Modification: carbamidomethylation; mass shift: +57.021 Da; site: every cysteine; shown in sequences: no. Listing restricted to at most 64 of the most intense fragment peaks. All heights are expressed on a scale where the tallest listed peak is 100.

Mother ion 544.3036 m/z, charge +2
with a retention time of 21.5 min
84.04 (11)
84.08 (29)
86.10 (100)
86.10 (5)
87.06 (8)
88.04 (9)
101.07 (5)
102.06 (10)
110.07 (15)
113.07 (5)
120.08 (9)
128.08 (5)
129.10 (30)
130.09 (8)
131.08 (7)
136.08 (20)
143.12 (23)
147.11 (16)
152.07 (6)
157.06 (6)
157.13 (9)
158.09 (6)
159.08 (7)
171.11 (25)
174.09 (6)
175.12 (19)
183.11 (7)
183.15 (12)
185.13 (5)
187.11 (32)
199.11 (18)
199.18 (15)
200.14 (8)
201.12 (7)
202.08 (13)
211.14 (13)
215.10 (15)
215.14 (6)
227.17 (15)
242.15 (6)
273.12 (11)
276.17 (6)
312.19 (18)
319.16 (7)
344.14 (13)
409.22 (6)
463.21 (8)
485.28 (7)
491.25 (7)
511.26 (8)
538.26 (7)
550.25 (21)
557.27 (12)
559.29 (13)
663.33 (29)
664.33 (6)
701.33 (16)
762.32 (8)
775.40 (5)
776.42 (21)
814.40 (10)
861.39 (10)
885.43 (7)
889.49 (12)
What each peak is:
147.11  y(1) +K
319.16  y(3) +GD
463.21  y(5) +GS
550.25  y(6) +S
663.33  y(7) +I
776.42  y(8) +I
889.49  y(9) +L
199.11  b(2) +TP
312.19  b(3) +L
129.10  y(1)-18
130.09  y(1)-17
171.11  a(2)
202.08  internal-GSG
84.08  immonium K-17
86.10  immonium L/I
88.04  immonium D
Peptide: TPLIISGSGDK
Confidence: 99%
Chemical formula: C47H82N12O17
Precursor error: +0.5 ppm
Matched intensity: 43%
From protein: Protein translocase subunit SecA (secA, E6MGH3)
Species: Pseudoramibacter alactolyticus
Precursor neutral mass: 1086.593 Da

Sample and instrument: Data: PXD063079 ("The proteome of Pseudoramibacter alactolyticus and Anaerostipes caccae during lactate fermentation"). The study covers Anaerostipes caccae and Pseudoramibacter alactolyticus. Recorded for this sample: material: cells; time: mid-exponential phase. The digestion used trypsin. The instrument in this experiment was Q Exactive; ions were fragmented by HCD.